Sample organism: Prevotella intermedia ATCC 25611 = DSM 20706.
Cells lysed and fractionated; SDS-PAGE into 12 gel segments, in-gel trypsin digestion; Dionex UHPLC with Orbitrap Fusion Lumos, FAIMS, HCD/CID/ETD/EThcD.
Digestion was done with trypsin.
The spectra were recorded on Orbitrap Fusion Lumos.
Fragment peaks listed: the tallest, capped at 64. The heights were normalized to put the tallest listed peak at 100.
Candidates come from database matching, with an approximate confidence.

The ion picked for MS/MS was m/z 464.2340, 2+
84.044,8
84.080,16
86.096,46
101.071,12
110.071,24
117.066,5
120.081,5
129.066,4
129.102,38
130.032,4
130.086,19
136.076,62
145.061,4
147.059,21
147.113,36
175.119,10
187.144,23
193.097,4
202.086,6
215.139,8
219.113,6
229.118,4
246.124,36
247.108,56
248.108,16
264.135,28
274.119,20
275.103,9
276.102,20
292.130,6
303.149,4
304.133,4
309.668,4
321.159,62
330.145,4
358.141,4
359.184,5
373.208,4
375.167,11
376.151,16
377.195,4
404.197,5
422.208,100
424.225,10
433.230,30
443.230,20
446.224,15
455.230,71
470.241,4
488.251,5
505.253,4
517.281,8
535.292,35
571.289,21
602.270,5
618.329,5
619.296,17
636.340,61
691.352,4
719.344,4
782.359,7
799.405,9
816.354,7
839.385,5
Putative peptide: QYTLTC[Propionamide]K
Estimated probability: 90%
Mods: propionamide on C6
Elemental formula: C40H66N10O13S
Calculated monoisotopic mass: 926.4532 Da
Bonds covered: 6 of 6
Peak assignments: {"147.11": "y(1)", "321.16": "y(2)", "422.21": "y(3)", "535.29": "y(4)", "636.34": "y(5)", "799.41": "y(6)", "292.13": "b(2)", "129.10": "y(1)-H2O", "130.09": "y(1)-NH3", "303.15": "y(2)-H2O", "304.13": "y(2)-NH3", "404.20": "y(3)-H2O", "517.28": "y(4)-H2O", "618.33": "y(5)-H2O", "309.67": "y(5)-H2O^2", "274.12": "b(2)-H2O", "275.10": "b(2)-NH3", "375.17": "b(3)-H2O", "376.15": "b(3)-NH3", "488.25": "b(4)-H2O", "101.07": "a(1)", "264.14": "a(2)", "455.23": "parent-H2O^2", "187.14": "internal-TL-CO", "215.14": "internal-TL", "248.11": "internal-TC[Propionamide]-CO", "276.10": "internal-TC[Propionamide]", "84.04": "imm Q-NH3", "84.08": "imm K-NH3", "86.10": "imm L/I", "136.08": "imm Y"}